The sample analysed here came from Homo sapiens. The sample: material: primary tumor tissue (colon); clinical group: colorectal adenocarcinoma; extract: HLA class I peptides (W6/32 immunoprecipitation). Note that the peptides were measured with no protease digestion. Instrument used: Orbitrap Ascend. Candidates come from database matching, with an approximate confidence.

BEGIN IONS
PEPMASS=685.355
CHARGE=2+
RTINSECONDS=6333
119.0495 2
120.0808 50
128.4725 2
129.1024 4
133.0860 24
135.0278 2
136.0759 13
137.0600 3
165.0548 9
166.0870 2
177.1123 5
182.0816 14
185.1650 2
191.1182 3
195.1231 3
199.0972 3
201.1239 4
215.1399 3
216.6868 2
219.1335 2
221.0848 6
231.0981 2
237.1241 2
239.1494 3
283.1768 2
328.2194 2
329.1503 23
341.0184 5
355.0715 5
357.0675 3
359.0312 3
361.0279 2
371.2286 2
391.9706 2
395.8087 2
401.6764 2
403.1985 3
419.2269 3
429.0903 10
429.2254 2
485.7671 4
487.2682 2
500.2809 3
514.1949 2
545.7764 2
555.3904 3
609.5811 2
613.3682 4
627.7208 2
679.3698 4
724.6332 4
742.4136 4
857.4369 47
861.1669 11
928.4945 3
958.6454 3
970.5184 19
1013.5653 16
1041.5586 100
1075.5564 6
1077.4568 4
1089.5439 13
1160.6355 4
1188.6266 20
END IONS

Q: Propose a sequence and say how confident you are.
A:
  RTEIIEDLAFY: 99%

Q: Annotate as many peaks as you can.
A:
182.0816	y1
329.1503	y2
500.2809	b4
613.3682	b5
742.4136	b6
857.4369	b7
429.2254	b7 2+
970.5184	b8
485.7671	b8 2+
1041.5586	b9
1188.6266	b10
1013.5653	a9
1160.6355	a10
231.0981	int. TE
120.0808	F immonium
136.0759	Y immonium

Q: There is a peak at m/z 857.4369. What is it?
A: For m/z 857.4369, the assignment is b7: the first 7 residues (RTEIIED), charge 1+.

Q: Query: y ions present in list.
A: y1 and y2.